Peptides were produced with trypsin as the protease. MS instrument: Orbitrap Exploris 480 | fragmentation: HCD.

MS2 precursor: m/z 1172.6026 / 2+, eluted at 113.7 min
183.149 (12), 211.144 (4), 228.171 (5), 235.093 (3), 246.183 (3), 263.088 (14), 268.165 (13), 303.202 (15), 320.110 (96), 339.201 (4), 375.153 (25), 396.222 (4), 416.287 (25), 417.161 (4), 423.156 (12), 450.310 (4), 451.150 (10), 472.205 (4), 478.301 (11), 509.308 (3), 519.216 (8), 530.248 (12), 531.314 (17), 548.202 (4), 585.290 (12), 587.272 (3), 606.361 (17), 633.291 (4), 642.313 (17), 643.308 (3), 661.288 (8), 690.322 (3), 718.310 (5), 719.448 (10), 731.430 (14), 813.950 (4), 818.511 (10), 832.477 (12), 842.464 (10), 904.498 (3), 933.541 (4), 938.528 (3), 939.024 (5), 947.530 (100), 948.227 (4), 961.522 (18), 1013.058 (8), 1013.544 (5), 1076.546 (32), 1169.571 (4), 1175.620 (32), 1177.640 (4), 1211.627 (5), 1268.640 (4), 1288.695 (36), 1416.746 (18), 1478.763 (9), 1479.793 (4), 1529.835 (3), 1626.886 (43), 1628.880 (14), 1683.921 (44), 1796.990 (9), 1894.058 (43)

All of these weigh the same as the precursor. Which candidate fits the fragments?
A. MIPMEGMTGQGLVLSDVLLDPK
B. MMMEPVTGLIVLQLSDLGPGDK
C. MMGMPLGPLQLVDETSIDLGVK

Answer: C, MMGMPLGPLQLVDETSIDLGVK.

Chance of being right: 99%
Peak annotations: 246.183 y2+ +VK | 303.202 y3+ +G | 416.287 y4+ +L | 531.314 y5+ +D | 731.430 y7+ +SI | 832.477 y8+ +T | 961.522 y9+ +E | 1076.546 y10+ +D | 1175.620 y11+ +V | 1288.695 y12+ +L | 1416.746 y13+ +Q | 1529.835 y14+ +L | 1626.886 y15+ +P | 813.950 y15++ | 1683.921 y16+ +G | 842.464 y16++ | 1796.990 y17+ +L | 1894.058 y18+ +P | 947.530 y18++ | 1013.058 y19++ +M | 263.088 b2+ +MM | 320.110 b3+ +G | 451.150 b4+ +M | 548.202 b5+ +P | 661.288 b6+ +L | 718.310 b7+ +G | 1169.571 b11+ | 1268.640 b12+ +V | 228.171 y2-H2O+ | 938.528 y18-H2O++ | 939.024 y18-NH3++ | 235.093 a2+ | 423.156 a4+ | 633.291 a6+ | 183.149 int. PL-CO | 211.144 int. PL | 268.165 int. PLG | 339.201 int. PLQ | 396.222 int. GPLQ | 417.161 int. MGMP | 478.301 int. PLGPL | 606.361 int. PLGPLQ